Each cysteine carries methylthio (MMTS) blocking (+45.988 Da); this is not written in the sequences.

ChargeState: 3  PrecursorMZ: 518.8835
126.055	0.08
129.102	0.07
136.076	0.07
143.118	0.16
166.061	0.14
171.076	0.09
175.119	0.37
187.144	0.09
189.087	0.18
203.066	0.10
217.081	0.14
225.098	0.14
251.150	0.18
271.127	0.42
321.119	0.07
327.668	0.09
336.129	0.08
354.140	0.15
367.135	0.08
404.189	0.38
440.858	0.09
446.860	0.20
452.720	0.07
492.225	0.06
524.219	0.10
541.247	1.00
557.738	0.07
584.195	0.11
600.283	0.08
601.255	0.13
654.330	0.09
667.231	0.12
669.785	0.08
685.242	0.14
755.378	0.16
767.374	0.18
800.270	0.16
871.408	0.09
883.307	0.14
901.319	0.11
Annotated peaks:
y1+	175.119
a2+	189.087
SD internal	203.066
b2+	217.081
HS internal	225.098
IH internal	251.150
y4++	271.127
y5++	327.668
b3-H2O+	336.129
b3+	354.140
HND internal	367.135
y3+	404.189
y11+++	446.860
y4-NH3+	524.219
y4+	541.247
y9++	557.738
y10++	601.255
y5+	654.330
b6-H2O+	667.231
y11++	669.785
b6+	685.242
y6+	755.378
b7+	800.270
b8-H2O+	883.307
b8+	901.319
Peptide call: SEHSDEDTIHNDR
ID confidence: 99%
PTMs: none
Explained intensity: 77%
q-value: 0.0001
Observed mass: 1553.629 Da
Residues whose order the peaks leave open: S1-E2, D5-E6, N11-D12

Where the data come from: Organism of origin: Marchantia polymorpha. Peptides were generated by digestion with trypsin. Spectra from Orbitrap Exploris 480, fragmentation method HCD.